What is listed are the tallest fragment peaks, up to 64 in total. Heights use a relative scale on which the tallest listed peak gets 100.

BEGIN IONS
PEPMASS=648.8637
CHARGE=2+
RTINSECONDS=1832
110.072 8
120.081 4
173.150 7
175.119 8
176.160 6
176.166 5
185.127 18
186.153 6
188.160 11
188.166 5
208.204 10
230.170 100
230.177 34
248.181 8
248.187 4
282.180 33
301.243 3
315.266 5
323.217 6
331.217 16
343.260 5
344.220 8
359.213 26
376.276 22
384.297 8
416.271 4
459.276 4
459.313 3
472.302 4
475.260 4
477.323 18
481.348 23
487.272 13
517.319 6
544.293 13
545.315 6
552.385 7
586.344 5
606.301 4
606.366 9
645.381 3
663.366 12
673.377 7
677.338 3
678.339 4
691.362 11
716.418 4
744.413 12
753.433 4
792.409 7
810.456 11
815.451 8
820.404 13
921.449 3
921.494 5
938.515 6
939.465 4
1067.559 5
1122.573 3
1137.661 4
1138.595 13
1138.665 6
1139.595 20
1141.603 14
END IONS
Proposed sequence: [TMT6plex]-EQGFETK[TMT6plex] (prob. 99%)
Modified residues: a TMT 6/10/11-plex tag on the N-terminus and a TMT 6/10/11-plex tag on K7
Theoretical neutral mass: 1295.7127 Da
Mass error: +0.1 ppm
Intensity explained: 45%
Source protein: Adenosine kinase (ADK, P55263)
Measured neutral mass: 1295.713 Da
What each peak is:
mz,ion
230.170,intact tag
359.213,b1
376.276,y1
477.323,y2
331.217,a1
487.272,b2
820.404,b5
544.293,b3
663.366,a4
810.456,y5
691.362,b4
606.366,y3
792.409,a5
938.515,y6
921.494,y6-NH3
459.276,a2
753.433,y4
120.081,imm. F
459.313,y2-H2O
921.449,b6

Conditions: The origin of the sample is Homo sapiens. Conditions of this sample: run type: fraction series; material: cells; fraction: 4. Proteins were subjected to digestion with trypsin. The instrument in this experiment was Q Exactive HF; ions were fragmented by HCD.